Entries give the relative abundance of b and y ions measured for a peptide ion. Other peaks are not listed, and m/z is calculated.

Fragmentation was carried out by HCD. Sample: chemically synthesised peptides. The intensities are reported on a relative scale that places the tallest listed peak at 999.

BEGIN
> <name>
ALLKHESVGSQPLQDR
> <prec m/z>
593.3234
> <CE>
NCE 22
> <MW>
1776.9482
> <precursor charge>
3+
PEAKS
175.119|30 "y1",185.128|60 "b2",290.146|20 "y2",298.213|20 "b3",314.674|310 "y5²⁺",346.708|10 "b6²⁺"
378.704|30 "y6²⁺",390.224|50 "b7²⁺",418.204|40 "y3",422.220|30 "y7²⁺",439.758|130 "b8²⁺",450.730|40 "y8²⁺"
468.269|70 "b9²⁺",500.265|30 "y9²⁺",511.785|100 "b10²⁺",531.289|40 "y4",543.781|10 "y10²⁺",575.814|999 "b11²⁺"
624.341|30 "b12²⁺",628.341|999 "y5",676.831|20 "y12²⁺",680.883|20 "b13²⁺",692.409|20 "b6",740.879|30 "y13²⁺"
744.912|20 "b14²⁺",756.400|50 "y6",779.441|20 "b7",797.421|70 "y14²⁺",802.426|30 "b15²⁺",843.432|30 "y7"
878.509|40 "b8",900.453|100 "y8",935.531|30 "b9",1022.563|30 "b10",1150.621|60 "b11"
END

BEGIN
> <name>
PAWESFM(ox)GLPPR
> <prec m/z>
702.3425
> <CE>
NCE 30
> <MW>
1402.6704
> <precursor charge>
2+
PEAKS
169.097|320 "b2",175.119|160 "y1",272.172|30 "y2",355.176|190 "b3",369.224|999 "y3",482.309|30 "y4"
484.219|220 "b4",539.330|150 "y5",571.251|70 "b5",618.298|30 "y10²⁺",686.365|100 "y6",833.434|140 "y7"
920.466|320 "y8",1035.460|130 "b9",1049.508|300 "y9",1235.588|260 "y10",1306.625|110 "y11"
END

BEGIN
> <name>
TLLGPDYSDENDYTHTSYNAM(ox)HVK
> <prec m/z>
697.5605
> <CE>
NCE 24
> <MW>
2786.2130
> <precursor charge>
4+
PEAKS
147.113|24 "y1",215.139|999 "b2",246.181|24 "y2",328.223|180 "b3",383.240|12 "y3",385.245|108 "b4"
528.237|12 "y13³⁺",530.276|24 "y4",566.251|24 "y14³⁺",597.324|60 "b6",601.313|24 "y5",609.265|24 "y15³⁺"
647.607|36 "y16³⁺",652.806|72 "y11²⁺",676.618|60 "y17³⁺",715.356|36 "y6",730.973|36 "y18³⁺",734.338|132 "y12²⁺"
760.388|60 "b7",769.315|24 "y19³⁺",791.851|120 "y13²⁺",801.666|795 "y20³⁺",820.673|879 "y21³⁺",848.873|217 "y14²⁺"
858.368|759 "y22³⁺",878.419|24 "y7",913.394|96 "y15²⁺",962.447|36 "b9",965.451|24 "y8",970.908|156 "y16²⁺"
1014.424|229 "y17²⁺",1066.499|24 "y9",1095.955|96 "y18²⁺",1153.469|48 "y19²⁺",1202.997|12 "b21²⁺",1230.506|12 "y21²⁺"
END

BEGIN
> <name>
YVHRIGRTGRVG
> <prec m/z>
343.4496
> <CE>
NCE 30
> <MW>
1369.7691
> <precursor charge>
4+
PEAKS
324.533|50 "y9³⁺",351.704|30 "y7²⁺",370.220|909 "y10³⁺",388.230|40 "y4",403.243|999 "y11³⁺",408.246|90 "y8²⁺"
486.297|20 "y9²⁺",489.278|50 "y5"
END

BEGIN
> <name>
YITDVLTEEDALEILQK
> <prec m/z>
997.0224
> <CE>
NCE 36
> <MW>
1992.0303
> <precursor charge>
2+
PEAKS
147.113|150 "y1",275.171|270 "y2",277.155|999 "b2",378.202|170 "b3",388.255|589 "y3",493.229|480 "b4"
501.340|460 "y4",592.298|160 "b5",630.382|270 "y5",705.382|20 "b6",743.466|130 "y6",814.503|140 "y7"
929.530|70 "y8",1058.573|80 "y9",1187.615|90 "y10",1288.663|170 "y11",1401.747|90 "y12",1500.816|20 "y13"
END

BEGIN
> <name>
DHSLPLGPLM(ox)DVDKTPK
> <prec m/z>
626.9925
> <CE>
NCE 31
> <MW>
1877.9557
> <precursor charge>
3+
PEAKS
147.113|100 "y1",237.158|50 "y4²⁺",244.166|529 "y2",253.093|999 "b2",275.635|50 "b5²⁺",340.125|410 "b3"
344.205|40 "y6²⁺",345.213|130 "y3",360.687|90 "b7²⁺",401.719|40 "y7²⁺",409.214|130 "b8²⁺",453.209|430 "b4"
465.756|10 "b9²⁺",473.308|200 "y4",475.237|80 "y8²⁺",531.779|10 "y9²⁺",550.262|100 "b5",580.305|220 "y10²⁺"
588.335|150 "y5",608.816|360 "y11²⁺",646.321|10 "b12²⁺",663.346|140 "b6",665.358|70 "y12²⁺",687.404|130 "y6"
713.884|769 "y13²⁺",720.367|829 "b7",770.426|140 "y14²⁺",802.430|350 "y7",813.942|150 "y15²⁺",818.406|20 "b15²⁺"
930.504|100 "b9",949.466|250 "y8",1062.550|80 "y9",1159.603|70 "y10",1192.567|10 "b11",1216.624|110 "y11"
1329.708|20 "y12"
END

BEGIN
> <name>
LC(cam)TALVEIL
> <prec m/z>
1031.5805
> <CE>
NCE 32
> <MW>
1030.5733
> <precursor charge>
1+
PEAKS
274.122|280 "b2",375.170|280 "b3",446.207|999 "b4",559.291|310 "b5",658.359|140 "b6",787.402|330 "b7"
END

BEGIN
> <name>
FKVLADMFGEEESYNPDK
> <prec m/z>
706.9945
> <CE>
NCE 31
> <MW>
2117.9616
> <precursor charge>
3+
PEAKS
147.113|150 "y1",262.140|130 "y2",276.171|160 "b2",359.193|999 "y3",375.239|110 "b3",473.235|410 "y4"
488.323|100 "b4",559.360|100 "b5",636.299|270 "y5",674.387|220 "b6",723.331|599 "y6",805.428|350 "b7"
852.373|509 "y7",952.496|120 "b8",981.416|380 "y8",1009.518|150 "b9",1110.459|110 "y9",1138.560|120 "b10"
1167.480|350 "y10",1267.603|30 "b11"
END